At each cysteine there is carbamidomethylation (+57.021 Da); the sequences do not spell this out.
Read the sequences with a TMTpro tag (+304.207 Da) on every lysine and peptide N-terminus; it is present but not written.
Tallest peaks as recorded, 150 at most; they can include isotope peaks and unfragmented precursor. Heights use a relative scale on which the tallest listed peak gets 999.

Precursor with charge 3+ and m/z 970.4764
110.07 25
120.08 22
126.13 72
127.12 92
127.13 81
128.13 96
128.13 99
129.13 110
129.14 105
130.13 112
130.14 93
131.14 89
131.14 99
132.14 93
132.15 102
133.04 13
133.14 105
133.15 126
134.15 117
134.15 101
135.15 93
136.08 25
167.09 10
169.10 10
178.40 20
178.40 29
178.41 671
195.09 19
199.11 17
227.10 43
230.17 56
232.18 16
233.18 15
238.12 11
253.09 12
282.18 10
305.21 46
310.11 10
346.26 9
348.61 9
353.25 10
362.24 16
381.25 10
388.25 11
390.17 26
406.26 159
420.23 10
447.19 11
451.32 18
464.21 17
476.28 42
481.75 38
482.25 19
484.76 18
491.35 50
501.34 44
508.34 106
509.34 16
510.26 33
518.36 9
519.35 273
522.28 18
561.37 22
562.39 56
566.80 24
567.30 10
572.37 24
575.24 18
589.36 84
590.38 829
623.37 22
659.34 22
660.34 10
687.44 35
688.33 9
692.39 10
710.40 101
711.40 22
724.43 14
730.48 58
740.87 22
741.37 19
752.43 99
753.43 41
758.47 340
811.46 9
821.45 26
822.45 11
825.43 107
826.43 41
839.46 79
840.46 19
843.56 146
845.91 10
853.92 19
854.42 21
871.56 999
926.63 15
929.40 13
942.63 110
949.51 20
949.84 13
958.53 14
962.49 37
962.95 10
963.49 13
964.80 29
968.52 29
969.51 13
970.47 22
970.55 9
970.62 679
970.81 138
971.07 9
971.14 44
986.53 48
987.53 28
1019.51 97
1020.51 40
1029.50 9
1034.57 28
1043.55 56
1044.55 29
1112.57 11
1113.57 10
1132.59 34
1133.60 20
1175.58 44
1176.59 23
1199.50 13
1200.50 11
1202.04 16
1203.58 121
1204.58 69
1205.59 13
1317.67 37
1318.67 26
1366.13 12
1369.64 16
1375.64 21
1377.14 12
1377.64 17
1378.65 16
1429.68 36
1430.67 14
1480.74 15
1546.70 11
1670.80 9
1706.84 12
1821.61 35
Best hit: GNLYSFGCPEYGQLGHN[+0.9840]SDGK
Estimated confidence: almost certain
Mods: deamidation on N17
Chemical formula: C115[13C]14H191N29[15N]4O41S
Calculated mass: 2908.3947 Da
Intensity explained: 43%
Backbone bonds with an ion: 18 of 20
From protein: Protein RCC2 (RCC2, Q9P258)
Neutral mass: 2908.407 Da
Annotated peaks: H immonium (110.07), F immonium (120.08), tag reporter (126.13), tag reporter (127.12), tag reporter (127.13), tag reporter (128.13), tag reporter (128.13), tag reporter (129.13), tag reporter (129.14), tag reporter (130.13), tag reporter (130.14), tag reporter (131.14), tag reporter (131.14), tag reporter (132.14), tag reporter (132.15), C(cam) immonium (133.04), tag reporter (133.14), tag reporter (133.15), tag reporter (134.15), tag reporter (134.15), tag reporter (135.15), Y immonium (136.08), whole tag (305.21), int GHN[+0.9840] (310.11), b1 (362.24), int PEY (390.17), int PEYG (447.19), y1 (451.32), b2 (476.28), y6²⁺ (481.75), y6²⁺ M+1 (482.25), y2 (508.34), y2 M+1 (509.34), y7²⁺ (510.26), a3 (561.37), y8²⁺ (566.80), y8²⁺ M+1 (567.30), int PEYGQ (575.24), b3 (589.36), y3 (623.37), y10²⁺ (659.34), int PEYGQL (688.33), y4-H2O (692.39), y4 (710.40), y4 M+1 (711.40), a4 (724.43), y11²⁺ (740.87), y11²⁺ M+1 (741.37), b4 (752.43), b4 M+1 (753.43), a5 (811.46), b5-H2O (821.45), b5-H2O M+1 (822.45), y5 (825.43), y5 M+1 (826.43), b5 (839.46), b5 M+1 (840.46), y13²⁺ (853.92), y13²⁺ M+1 (854.42), a6 (958.53), y6 (962.49), y6 M+1 (963.49), precursor-NH3³⁺ (964.80), b6-H2O (968.52), b6-H2O M+1 (969.51), precursor³⁺ (970.47), b6 (986.53), b6 M+1 (987.53), y7 (1019.51), y7 M+1 (1020.51), b7 (1043.55), b7 M+1 (1044.55), y8 (1132.59), y8 M+1 (1133.60), a8 (1175.58), a8 M+1 (1176.59), b8 (1203.58), b8 M+1 (1204.58), b8 M+2 (1205.59), y10 (1317.67), y10 M+1 (1318.67), b10 (1429.68), b10 M+1 (1430.67), y11 (1480.74), y13 (1706.84)

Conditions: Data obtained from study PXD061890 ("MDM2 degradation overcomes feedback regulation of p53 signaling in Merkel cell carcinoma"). The sample comes from Homo sapiens. The proteins underwent trypsin digestion. Recorded with HCD fragmentation (instrument: Orbitrap Fusion Lumos).